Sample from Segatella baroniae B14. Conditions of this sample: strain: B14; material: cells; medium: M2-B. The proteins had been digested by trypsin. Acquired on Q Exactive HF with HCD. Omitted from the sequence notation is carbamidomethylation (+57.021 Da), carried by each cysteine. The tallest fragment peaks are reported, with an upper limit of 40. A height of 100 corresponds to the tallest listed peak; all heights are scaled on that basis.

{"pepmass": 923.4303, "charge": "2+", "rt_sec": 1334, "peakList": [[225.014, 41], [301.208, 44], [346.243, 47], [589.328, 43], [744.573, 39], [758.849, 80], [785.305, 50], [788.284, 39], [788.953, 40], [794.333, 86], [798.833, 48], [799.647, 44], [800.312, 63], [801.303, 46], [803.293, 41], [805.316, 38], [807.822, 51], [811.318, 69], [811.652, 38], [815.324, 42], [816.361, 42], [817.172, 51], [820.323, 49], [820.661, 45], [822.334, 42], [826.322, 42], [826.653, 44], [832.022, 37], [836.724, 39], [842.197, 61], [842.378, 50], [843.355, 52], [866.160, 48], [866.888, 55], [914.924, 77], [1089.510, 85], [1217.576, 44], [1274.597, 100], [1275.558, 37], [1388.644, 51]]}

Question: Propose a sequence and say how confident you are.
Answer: LTDGANGQEQNENEAKK
Match confidence: 99%

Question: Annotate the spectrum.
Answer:
346.243	y3 +AKK
589.328	y5 +NE
1089.510	y9
1217.576	y10 +Q
1274.597	y11 +G
1388.644	y12 +N
758.849	y14^2 +GA
816.361	y15^2 +D
866.888	y16^2 +T
914.924	precursor-17^2

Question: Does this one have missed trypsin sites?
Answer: 1 skipped, after K16.

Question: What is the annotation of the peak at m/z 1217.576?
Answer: The identity of the m/z 1217.576 peak is y10: the last 10 residues (QEQNENEAKK), charge 1+.

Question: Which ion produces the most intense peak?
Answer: At m/z 1274.597: y11, corresponding to the last 11 residues (GQEQNENEAKK), charge 1+.